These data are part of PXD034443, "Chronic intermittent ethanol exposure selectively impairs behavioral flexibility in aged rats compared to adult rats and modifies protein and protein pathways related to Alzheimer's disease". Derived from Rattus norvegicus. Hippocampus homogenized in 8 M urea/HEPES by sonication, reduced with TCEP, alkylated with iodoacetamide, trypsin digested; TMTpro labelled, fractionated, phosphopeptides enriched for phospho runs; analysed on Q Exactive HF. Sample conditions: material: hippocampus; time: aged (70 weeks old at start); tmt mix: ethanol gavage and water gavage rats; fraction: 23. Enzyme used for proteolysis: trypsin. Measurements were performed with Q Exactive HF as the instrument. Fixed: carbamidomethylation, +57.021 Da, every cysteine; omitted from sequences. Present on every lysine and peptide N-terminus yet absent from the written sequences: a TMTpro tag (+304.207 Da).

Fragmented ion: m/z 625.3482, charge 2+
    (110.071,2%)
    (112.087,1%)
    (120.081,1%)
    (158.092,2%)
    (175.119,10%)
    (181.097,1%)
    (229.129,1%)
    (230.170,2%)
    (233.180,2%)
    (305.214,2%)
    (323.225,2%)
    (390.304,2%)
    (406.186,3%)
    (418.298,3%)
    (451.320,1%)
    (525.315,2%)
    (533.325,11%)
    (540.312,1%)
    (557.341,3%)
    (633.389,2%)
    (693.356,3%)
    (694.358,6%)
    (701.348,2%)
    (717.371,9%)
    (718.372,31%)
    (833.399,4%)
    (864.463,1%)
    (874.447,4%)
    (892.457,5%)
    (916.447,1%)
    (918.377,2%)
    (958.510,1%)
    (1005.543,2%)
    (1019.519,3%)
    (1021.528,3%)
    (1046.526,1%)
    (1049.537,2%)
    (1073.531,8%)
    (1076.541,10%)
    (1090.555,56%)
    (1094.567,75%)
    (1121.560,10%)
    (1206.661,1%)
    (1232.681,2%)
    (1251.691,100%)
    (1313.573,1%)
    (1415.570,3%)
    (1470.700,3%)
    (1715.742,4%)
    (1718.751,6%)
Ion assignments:
175.119: y1
557.341: y5
717.371: y6
418.298: b1
533.325: b2
693.356: b3
158.092: y1-NH3
229.129: y2-NH3
540.312: y5-NH3
390.304: a1
112.087: imm(R-NH3)
305.214: whole tag
Shortlist:
#1 IDCPTLAR (0.90)
PTMs: only the fixed ones
Molecular formula: C47[13C]7H93N13[15N]2O16S
Error: -0.2 ppm
Share of listed intensity explained: 12%
Backbone bonds with an ion: 4 of 7
Organism: Rattus norvegicus